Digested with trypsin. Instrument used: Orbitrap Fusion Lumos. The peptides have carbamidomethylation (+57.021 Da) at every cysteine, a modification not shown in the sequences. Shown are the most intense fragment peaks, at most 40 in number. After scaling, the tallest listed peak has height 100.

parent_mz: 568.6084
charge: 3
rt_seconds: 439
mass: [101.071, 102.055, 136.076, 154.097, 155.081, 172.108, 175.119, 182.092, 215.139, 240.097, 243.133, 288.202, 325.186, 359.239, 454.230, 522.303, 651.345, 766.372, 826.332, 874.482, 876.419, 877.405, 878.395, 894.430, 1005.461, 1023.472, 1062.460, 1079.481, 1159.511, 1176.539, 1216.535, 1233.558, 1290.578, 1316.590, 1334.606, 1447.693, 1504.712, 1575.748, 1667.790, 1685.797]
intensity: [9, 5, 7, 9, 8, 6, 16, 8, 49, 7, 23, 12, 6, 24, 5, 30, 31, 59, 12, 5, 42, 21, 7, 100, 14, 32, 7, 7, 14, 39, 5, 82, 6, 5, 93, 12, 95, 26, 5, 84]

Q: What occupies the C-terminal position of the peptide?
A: Arginine (R)

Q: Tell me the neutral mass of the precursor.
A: A neutral mass of 1702.803 Da follows from (m/z − 1.00728) × 3.

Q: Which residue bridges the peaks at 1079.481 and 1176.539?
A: The interval measures 97.058 and matches proline (P), residue mass 97.053.

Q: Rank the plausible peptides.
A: QAGLTGPPRPCSFCR [very strong, 99%]

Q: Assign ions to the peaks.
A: 1504.712 y(13), 1334.606 y(11), 1233.558 y(10), 215.139 internal-LT, 1176.539 y(9), 1575.748 y(14), 175.119 y(1), 1159.511 y(9)-NH3, 826.332 y(6), 1447.693 y(12), 101.071 a(1), 155.081 internal-GP, 182.092 b(2)-H2O, 1062.460 y(8)-NH3, 240.097 b(3)-NH3, 1079.481 y(8), 172.108 a(2), 1216.535 y(10)-NH3, 454.230 b(5)-NH3, 1316.590 y(11)-H2O

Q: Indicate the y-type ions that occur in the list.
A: y1, y6, y8, y9, y10, y11, y12, y13 and y14.

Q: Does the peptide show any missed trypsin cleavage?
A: There are none.